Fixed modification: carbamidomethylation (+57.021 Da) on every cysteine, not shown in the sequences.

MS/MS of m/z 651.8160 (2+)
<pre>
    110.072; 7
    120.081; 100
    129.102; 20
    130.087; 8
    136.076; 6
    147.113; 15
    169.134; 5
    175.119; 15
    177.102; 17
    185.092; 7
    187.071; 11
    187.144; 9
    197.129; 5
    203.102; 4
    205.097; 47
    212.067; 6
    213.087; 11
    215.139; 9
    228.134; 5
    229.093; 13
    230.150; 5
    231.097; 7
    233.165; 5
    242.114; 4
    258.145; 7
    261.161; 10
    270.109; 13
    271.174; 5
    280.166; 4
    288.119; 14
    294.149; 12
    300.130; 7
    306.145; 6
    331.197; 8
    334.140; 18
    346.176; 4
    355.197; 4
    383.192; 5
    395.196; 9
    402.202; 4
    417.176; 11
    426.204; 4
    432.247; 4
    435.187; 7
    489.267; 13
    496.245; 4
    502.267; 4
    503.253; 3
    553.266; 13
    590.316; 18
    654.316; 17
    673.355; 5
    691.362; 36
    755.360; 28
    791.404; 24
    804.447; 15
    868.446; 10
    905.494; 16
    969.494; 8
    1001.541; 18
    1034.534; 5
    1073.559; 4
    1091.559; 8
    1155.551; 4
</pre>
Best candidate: FGETLTTGTTM[Oxidation]K
ID confidence: 99%
PTMs: oxidation on M11 | Molecular formula: C55H91N13O21S | Mass error: +0.1 ppm | Share of listed intensity explained: 76% | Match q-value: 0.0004 | Observed mass: 1301.617 Da
Annotated peaks: 147.113 = y1; 294.149 = y2; 395.196 = y3; 496.245 = y4; 553.266 = y5; 654.316 = y6; 755.360 = y7; 868.446 = y8; 969.494 = y9; 1155.551 = y11; 205.097 = b2; 334.140 = b3; 435.187 = b4; 129.102 = y1-H2O; 130.087 = y1-NH3; 230.150 = y2-CH4SO; 331.197 = y3-CH4SO; 432.247 = y4-CH4SO; 489.267 = y5-CH4SO; 590.316 = y6-CH4SO; 691.362 = y7-CH4SO; 804.447 = y8-CH4SO; 905.494 = y9-CH4SO; 1034.534 = y10-CH4SO; 1091.559 = y11-CH4SO; 417.176 = b4-H2O; 177.102 = a2; 306.145 = a3; 185.092 = internal TT-H2O; 187.071 = internal GE; 187.144 = internal TL-CO; 197.129 = internal TL-H2O; 203.102 = internal TT; 213.087 = internal ET-H2O; 215.139 = internal TL; 231.097 = internal ET; 270.109 = internal GET-H2O; 288.119 = internal GET; 120.081 = imm(F)

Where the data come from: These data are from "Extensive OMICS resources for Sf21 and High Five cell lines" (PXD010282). Species in the dataset: Spodoptera frugiperda and Trichoplusia ni. Sample details: strain: Sf21; material: cells; extract: tryptic peptides, high pH reversed-phase prefractionated; method: MaxQuant Andromeda peak list, HCD FTMS. The protein sample was treated with trypsin for digestion. Charge deconvolution was applied to those fragments whose charge was readable.